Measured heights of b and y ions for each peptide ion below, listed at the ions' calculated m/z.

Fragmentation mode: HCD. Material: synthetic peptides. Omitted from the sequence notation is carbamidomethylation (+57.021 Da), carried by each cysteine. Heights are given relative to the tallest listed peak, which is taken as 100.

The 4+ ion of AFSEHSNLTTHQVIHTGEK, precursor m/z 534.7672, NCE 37
147.113 82 y1
219.113 20 b2
286.145 12 y5^2+
333.177 48 y3
434.225 95 y4
524.780 46 y9^2+
567.960 37 y15^3+
571.283 92 y5
575.304 11 y10^2+
625.828 16 y11^2+
639.985 34 y17^3+
677.313 15 b12^2+
684.367 55 y6
739.392 13 y13^2+
782.908 59 y14^2+
783.436 100 y7
851.437 21 y15^2+
886.405 18 b8
911.495 67 y8
1048.553 17 y9

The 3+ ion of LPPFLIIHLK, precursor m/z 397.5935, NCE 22
147.113 3 y1
211.144 20 b2
255.674 2 y4^2+
260.197 4 y2
312.216 2 y5^2+
397.256 8 y3
442.292 2 y7^2+
455.265 8 b4
466.292 2 b8^2+
490.818 100 y8^2+
510.340 15 y4
539.345 61 y9^2+
568.349 11 b5
623.424 12 y5
681.433 2 b6
736.508 20 y6
883.576 8 y7
980.629 1 y8

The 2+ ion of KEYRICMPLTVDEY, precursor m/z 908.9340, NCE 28
182.081 12 y1
258.145 3 b2
311.124 8 y2
426.151 13 y3
491.236 7 b7^2+
525.219 4 y4
539.762 11 b8^2+
577.309 6 b4
596.304 29 b9^2+
626.267 9 y5
646.828 63 b10^2+
690.393 7 b5
696.362 42 b11^2+
739.351 3 y6
753.876 100 b12^2+
818.397 71 b13^2+
836.404 29 y7
850.424 14 b6
967.444 5 y8
981.464 55 b7
1078.517 4 b8
1191.601 36 b9
1292.649 11 b10
1391.717 10 b11
1506.744 6 b12

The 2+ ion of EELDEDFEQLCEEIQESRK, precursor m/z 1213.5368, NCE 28
259.092 7 b2
303.214 7 y2
390.246 30 y3
487.203 7 b4
519.289 33 y4
647.347 56 y5
731.273 22 b6
760.431 37 y6
848.404 70 y13^2+
878.341 19 b7
889.474 33 y7
905.917 30 y14^2+
970.439 100 y15^2+
1007.384 19 b8
1018.516 30 y8
1027.952 44 y16^2+
1084.494 52 y17^2+
1135.443 19 b9
1149.016 15 y18^2+
1178.547 85 y9
1248.527 22 b10
1291.631 44 y10
1419.690 37 y11
1548.732 15 y12
1695.801 7 y13
1810.828 7 y14

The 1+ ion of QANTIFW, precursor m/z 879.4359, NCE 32
200.103 62 b2
205.097 24 y1
314.146 38 b3
352.166 64 y2
415.194 100 b4
465.250 58 y3
528.278 34 b5
675.346 20 b6

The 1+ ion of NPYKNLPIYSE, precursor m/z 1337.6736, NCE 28
212.103 6 b2
375.166 17 b3
398.156 3 y3
503.261 19 b4
608.293 21 y5
617.304 29 b5
721.377 10 y6
730.388 100 b6
827.441 5 b7
835.420 2 y7
940.525 14 b8
963.515 18 y8
1103.588 15 b9
1126.578 7 y9
1190.620 8 b10
1223.631 9 y10

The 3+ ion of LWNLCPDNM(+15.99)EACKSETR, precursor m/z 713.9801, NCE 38
175.119 26 y1
276.167 89 y2
300.171 100 b2
405.209 15 y3
414.214 72 b3
492.241 59 y4
527.298 4 b4
564.245 4 y9^2+
620.336 29 y5
621.266 23 y10^2+
678.780 16 y11^2+
727.306 74 y12^2+
780.367 55 y6
807.321 16 y13^2+
851.404 67 y7
980.447 52 y8
1127.482 10 y9
1160.486 9 b9
1241.525 11 y10
1356.552 3 y11
1453.605 22 y12

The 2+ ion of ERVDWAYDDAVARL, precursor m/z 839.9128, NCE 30
286.151 12 b2
288.203 3 y2
359.240 6 y3
385.219 4 b3
458.309 5 y4
500.246 100 b4
529.346 76 y5
575.744 7 b9^2+
611.262 4 b10^2+
644.373 53 y6
757.363 8 b6
759.400 7 y7
774.365 34 b13^2+
775.392 47 y13^2+
920.426 7 b7
922.463 15 y8
993.500 14 y9
1035.453 41 b8
1150.480 50 b9
1179.579 68 y10
1221.517 15 b10
1294.606 10 y11
1320.585 6 b11
1391.623 4 b12
1393.675 8 y12

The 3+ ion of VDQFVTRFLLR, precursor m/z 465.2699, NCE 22
215.103 16 b2
343.161 5 b3
352.732 1 y5^2+
403.256 7 y6^2+
452.790 14 y7^2+
490.230 1 b4
526.324 34 y8^2+
548.355 2 y4
590.353 82 y9^2+
647.867 100 y10^2+

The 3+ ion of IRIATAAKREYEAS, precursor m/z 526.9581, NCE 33
106.050 31 y1
177.087 14 y2
270.192 2 b2
278.184 2 b5^2+
313.703 2 b6^2+
349.221 1 b7^2+
383.277 2 b3
454.314 6 b4
555.361 11 b5
555.841 8 b10^2+
626.398 13 b6
637.372 15 b11^2+
655.341 2 y12^2+
697.436 6 b7
701.894 100 b12^2+
737.412 40 b13^2+
754.337 3 y6
825.531 1 b8
882.432 4 y7
953.469 2 y8

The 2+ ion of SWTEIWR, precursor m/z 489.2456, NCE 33
175.119 11 y1
274.119 23 b2
361.198 8 y2
375.166 1 b3
474.282 17 y3
603.325 21 y4
704.373 100 y5
890.452 1 y6